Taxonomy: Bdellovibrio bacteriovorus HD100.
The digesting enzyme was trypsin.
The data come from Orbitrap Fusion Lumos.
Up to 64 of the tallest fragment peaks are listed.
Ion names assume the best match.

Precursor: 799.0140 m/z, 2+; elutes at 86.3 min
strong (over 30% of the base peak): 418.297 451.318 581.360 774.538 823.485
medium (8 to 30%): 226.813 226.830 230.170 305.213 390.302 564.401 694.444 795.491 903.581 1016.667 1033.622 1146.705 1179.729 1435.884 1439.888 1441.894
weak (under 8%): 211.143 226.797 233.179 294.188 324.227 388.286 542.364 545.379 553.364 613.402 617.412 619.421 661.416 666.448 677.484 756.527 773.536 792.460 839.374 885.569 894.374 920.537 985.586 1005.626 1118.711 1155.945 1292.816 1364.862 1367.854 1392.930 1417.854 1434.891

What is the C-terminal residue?
Lysine, written K.

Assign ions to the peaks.
- y1, 451.318
- y2, 564.401
- y3, 677.484
- y4, 774.538
- y5, 903.581
- y6, 1016.667
- y7, 1179.729
- b1, 418.297
- b2, 581.360
- b3, 694.444
- b4, 823.485
- b5, 920.537
- b6, 1033.622
- b7, 1146.705
- y4-H2O, 756.527
- y5-H2O, 885.569
- a1, 390.302
- a2, 553.364
- a3, 666.448
- a4, 795.491
- a6, 1005.626
- a7, 1118.711
- internal PL, 211.143
- internal PLI, 324.227
- intact tag, 305.213

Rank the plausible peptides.
(tmtpro)-LYLEPLIK(tmtpro)
P(correct): 0.99

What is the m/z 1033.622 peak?
That peak, m/z 1033.622, is b6: the first 6 residues (LYLEPL), charge 1+.

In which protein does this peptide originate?
Uncharacterized protein (Bd2496, Q6MKB0), residues 218 to 225.